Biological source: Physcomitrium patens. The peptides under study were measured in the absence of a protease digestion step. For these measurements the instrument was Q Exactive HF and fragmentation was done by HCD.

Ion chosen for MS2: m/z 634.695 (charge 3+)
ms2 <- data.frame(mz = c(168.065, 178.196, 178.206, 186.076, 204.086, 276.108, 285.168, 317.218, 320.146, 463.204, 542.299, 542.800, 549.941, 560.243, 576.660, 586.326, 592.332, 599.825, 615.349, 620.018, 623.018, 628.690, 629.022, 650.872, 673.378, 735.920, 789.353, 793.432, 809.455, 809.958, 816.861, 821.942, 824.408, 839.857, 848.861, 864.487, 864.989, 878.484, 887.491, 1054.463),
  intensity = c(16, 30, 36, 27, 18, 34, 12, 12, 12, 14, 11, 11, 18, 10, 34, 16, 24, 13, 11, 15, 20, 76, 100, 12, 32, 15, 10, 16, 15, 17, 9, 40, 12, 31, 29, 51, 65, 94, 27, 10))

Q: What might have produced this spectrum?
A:
1) AGRFGLAPSANRKSTAGLK: 0.99

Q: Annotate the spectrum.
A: 629.022 is prec-NH3^3+, 878.484 is b18^2+, 628.690 is prec-H2O^3+, 821.942 is b17^2+, 673.378 is b7, 809.958 is y16^2+ 13C, 793.432 is b16^2+, 809.455 is y16^2+, 735.920 is y15^2+, 599.825 is b12^2+, 285.168 is b3, 650.872 is y13^2+, 317.218 is y3, 615.349 is y12^2+